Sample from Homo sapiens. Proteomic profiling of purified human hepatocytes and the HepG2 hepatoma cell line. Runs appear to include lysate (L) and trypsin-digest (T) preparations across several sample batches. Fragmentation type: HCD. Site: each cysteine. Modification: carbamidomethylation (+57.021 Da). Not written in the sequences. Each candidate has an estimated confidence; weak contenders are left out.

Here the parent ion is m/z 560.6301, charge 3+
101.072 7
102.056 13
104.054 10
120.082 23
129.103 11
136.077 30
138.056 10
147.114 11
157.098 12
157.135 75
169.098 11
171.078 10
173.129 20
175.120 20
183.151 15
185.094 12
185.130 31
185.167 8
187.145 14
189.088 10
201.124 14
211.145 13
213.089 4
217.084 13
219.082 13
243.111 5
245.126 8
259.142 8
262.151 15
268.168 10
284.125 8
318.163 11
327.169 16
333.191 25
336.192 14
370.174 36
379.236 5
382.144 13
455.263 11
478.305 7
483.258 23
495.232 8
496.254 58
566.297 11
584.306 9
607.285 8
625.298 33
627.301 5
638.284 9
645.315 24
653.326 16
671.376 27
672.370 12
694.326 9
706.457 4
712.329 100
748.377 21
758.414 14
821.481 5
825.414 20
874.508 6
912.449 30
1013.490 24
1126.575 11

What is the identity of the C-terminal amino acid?
Arginine (R).

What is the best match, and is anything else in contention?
{"ALPSGQLTSLSEYASR": "99%"}

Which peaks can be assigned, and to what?
712.329 y6, 157.135 a2, 496.254 y4, 370.174 int. PSGQ, 625.298 y5, 185.130 b2, 136.077 Imm-Y, 912.449 y8, 333.191 y3, 1013.490 y9, 483.258 int. PSGQL, 748.377 y14^2, 173.129 int. SL-28, 825.414 y7, 175.120 y1, 262.151 y2, 183.151 int. LP-28, 201.124 int. SL, 217.084 int. SE, 211.145 int. LP, 102.056 Imm-E, 157.098 int. PS-28, 185.094 int. PS, 1126.575 y10, 171.078 int. TS-18, 189.088 int. TS, 694.326 y6-18, 584.306 int. PSGQLT, 607.285 y5-18, 245.126 y2-17, 101.072 Imm-Q

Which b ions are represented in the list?
b2.

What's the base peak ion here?
mz=712.329; ion=y6; description=the last 6 residues (SEYASR), charge 1+

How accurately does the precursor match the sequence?
Error +9.4 ppm vs. calculated m/z 560.6248.